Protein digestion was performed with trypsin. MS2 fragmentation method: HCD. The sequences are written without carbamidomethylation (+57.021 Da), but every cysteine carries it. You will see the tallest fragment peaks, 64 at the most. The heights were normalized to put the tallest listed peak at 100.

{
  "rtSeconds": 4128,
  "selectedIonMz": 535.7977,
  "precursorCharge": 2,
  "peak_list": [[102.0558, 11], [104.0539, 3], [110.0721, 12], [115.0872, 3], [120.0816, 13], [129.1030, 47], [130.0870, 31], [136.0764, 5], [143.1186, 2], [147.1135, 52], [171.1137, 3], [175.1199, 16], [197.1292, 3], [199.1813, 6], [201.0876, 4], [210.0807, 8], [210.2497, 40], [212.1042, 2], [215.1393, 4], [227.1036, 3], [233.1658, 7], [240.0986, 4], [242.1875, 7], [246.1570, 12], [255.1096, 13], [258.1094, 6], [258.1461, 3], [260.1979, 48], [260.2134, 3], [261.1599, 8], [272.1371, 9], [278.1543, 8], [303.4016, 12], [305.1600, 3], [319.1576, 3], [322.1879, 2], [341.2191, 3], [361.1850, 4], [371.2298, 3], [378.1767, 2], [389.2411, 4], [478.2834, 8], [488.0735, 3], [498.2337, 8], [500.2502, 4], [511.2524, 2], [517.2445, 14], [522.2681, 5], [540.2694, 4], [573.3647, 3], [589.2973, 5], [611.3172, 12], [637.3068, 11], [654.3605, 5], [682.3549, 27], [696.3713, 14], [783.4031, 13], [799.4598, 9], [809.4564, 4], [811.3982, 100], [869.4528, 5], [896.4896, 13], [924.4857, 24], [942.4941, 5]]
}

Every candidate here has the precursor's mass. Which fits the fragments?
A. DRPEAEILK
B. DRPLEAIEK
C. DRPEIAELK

C; DRPEIAELK.

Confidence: 99%
Fragment assignments:
102.0558 → immonium E
129.1030 → y1-H2O
130.0870 → y1-NH3
147.1135 → y1
201.0876 → int. AE
227.1036 → int. PE
242.1875 → y2-H2O
255.1096 → b2-NH3
260.1979 → y2
272.1371 → b2
371.2298 → y3-H2O
389.2411 → y3
478.2834 → y8^2
498.2337 → b4
540.2694 → int. PEIAE
573.3647 → y5
611.3172 → b5
654.3605 → a6
682.3549 → b6
783.4031 → a7
799.4598 → y7
811.3982 → b7
896.4896 → a8
924.4857 → b8